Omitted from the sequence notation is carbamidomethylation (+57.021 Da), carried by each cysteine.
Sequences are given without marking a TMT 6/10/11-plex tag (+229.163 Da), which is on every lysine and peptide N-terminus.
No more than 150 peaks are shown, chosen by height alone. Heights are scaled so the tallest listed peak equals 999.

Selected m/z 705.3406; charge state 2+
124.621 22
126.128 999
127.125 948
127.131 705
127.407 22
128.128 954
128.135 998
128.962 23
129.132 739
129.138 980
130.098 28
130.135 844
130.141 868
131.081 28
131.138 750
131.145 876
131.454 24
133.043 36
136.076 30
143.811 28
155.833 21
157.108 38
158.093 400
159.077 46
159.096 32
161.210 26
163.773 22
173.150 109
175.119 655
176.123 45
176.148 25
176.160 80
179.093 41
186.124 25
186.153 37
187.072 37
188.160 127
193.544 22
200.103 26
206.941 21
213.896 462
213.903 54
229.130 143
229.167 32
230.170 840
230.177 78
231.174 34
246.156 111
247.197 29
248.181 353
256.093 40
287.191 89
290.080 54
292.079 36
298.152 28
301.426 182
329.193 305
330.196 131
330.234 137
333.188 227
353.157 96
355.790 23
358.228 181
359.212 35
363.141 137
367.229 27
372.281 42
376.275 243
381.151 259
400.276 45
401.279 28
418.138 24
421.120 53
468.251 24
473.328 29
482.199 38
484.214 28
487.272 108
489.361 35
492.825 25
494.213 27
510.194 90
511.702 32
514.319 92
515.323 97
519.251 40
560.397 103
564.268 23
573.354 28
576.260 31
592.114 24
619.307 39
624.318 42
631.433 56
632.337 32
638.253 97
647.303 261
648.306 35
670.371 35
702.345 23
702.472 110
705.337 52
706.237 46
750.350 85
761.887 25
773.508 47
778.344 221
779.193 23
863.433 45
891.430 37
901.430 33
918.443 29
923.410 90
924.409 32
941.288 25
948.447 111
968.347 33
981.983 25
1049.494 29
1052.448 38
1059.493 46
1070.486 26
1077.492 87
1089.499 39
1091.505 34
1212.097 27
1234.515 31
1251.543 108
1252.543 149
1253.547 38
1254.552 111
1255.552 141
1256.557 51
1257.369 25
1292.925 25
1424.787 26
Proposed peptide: QECMLGESAR
Probability: 0.99
Theoretical neutral mass: 1408.6642 Da; Precursor mass error: +1.8 ppm; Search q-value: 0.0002
Identified fragments:
* 175.119 = y1
* 246.156 = y2
* 333.188 = y3
* 519.251 = y5
* 632.337 = y6
* 923.410 = y8
* 1052.448 = y9
* 358.228 = b1
* 487.272 = b2
* 647.303 = b3
* 778.344 = b4
* 891.430 = b5
* 948.447 = b6
* 1077.492 = b7
* 157.108 = y1-H2O
* 158.093 = y1-NH3
* 229.130 = y2-NH3
* 330.234 = a1
* 619.307 = a3
* 750.350 = a4
* 863.433 = a5
* 1049.494 = a7
* 705.337 = p++
* 421.120 = ECM internal
* 133.043 = immonium C(cam)
* 230.170 = intact tag
* 126.128 = tag reporter
* 127.125 = tag reporter
* 127.131 = tag reporter
* 128.128 = tag reporter
* 128.135 = tag reporter
* 129.132 = tag reporter
* 129.138 = tag reporter
* 130.135 = tag reporter
* 130.141 = tag reporter
* 131.138 = tag reporter
* 131.145 = tag reporter
* 159.096 = y1-NH3 13C
* 176.123 = y1 13C
* 231.174 = intact tag 13C
* 648.306 = b3 13C
* 924.409 = y8 13C

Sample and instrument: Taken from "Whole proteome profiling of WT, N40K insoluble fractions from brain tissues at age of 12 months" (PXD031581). Organism of origin: Mus musculus. Sample details: run type: fraction series; material: hippocampus; time: 12 months of age; extract: RIPA-insoluble fraction (8 M urea, 2% SDS); tmt mix: wild type and N40K transgenic; fraction: 25. The proteins had been digested by trypsin. Instrument: Q Exactive HF; fragmentation: HCD.